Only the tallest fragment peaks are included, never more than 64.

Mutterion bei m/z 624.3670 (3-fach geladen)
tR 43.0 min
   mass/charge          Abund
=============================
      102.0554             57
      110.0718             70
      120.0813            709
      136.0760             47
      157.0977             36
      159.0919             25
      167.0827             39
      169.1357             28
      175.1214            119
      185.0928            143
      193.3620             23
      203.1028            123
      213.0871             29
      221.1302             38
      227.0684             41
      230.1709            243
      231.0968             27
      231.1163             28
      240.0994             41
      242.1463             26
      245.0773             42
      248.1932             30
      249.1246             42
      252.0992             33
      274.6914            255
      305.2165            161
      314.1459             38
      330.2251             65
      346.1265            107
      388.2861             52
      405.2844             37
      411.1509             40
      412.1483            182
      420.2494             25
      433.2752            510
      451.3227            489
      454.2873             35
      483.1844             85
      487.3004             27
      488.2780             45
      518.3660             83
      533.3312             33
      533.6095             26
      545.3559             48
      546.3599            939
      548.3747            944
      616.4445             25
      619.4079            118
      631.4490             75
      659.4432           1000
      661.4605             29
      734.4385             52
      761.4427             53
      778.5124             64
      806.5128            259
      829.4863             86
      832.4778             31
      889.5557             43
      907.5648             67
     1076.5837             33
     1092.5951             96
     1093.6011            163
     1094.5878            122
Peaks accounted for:
- y1+, 451.3227
- y2+, 548.3747
- y2++, 274.6914
- y3+, 619.4079
- y4+, 734.4385
- b1+, 433.2752
- b2+, 546.3599
- b3+, 659.4432
- b4+, 806.5128
- b5+, 907.5648
- b5-H2O+, 889.5557
- a1+, 405.2844
- a2+, 518.3660
- a3+, 631.4490
- TT-H2O internal, 185.0928
- TT internal, 203.1028
- TE-H2O internal, 213.0871
- FT-CO internal, 221.1302
- ED-H2O internal, 227.0684
- TE internal, 231.0968
- ED internal, 245.0773
- FT internal, 249.1246
- TED internal, 346.1265
- E immonium, 102.0554
- F immonium, 120.0813
- cleaved tag, 305.2165
Candidate sequences:
1) [TMTpro]-QLLFTTEDAPK[TMTpro] - firm
Mods: a TMTpro tag on the N-terminus and a TMTpro tag on K11
Molecular formula: C73[13C]14H141N15[15N]4O25
Calculated monoisotopic mass: 1870.0697 Da
Mass error: +5.1 ppm
Intensity explained: 74%
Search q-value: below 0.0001
From protein: Sideroflexin-4 (Sfxn4, Q925N1)
Residues: 43-53
Species: Mus musculus
Precursor neutral mass: 1870.079 Da
Order not shown by the fragments: T6-E7

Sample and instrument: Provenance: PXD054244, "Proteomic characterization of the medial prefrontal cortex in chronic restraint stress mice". The sample is from Mus musculus. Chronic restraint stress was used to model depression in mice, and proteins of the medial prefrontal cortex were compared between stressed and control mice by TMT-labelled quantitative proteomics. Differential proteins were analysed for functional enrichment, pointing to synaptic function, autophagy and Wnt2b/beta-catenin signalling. Sample details: material: medial prefrontal cortex. Proteins were cut into peptides with trypsin. Measured on Orbitrap Fusion Lumos.